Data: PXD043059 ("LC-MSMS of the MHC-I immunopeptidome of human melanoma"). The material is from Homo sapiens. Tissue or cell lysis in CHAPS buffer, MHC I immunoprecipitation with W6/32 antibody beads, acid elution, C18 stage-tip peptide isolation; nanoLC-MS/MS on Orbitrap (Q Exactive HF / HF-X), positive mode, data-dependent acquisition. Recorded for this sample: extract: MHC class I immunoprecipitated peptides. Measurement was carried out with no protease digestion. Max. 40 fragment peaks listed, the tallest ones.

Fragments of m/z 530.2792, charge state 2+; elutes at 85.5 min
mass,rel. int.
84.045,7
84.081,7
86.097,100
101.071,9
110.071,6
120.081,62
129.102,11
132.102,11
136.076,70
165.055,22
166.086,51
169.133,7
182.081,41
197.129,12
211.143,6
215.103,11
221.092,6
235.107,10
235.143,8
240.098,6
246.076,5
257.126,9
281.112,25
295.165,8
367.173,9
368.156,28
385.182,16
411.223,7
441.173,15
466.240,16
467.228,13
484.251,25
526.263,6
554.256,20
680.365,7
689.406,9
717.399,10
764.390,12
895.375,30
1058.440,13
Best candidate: QQQVPVVDF
Confidence: confident, 99%
Other possibilities: none
Modifications: none
Calculated mass: 1058.5397 Da
Error: +3.9 ppm
Explained intensity: 39%
Cleavages seen: 6 of 8
Protein: SNRPN upstream reading frame protein (SNURF, Q9Y675)
Species: Homo sapiens
Observed mass: 1058.544 Da
Residues the ladder does not order: P5-V6
Peak labels: 120.08 imm(F); 166.09 y1; 368.16 b3-17; 281.11 y2; 484.25 b4; 466.24 b4-18; 385.18 b3; 467.23 b4-17; 257.13 b2; 101.07 a1; 367.17 b3-18; 411.22 internal PVVD; 84.05 imm(Q-17); 680.37 b6; 240.10 b2-17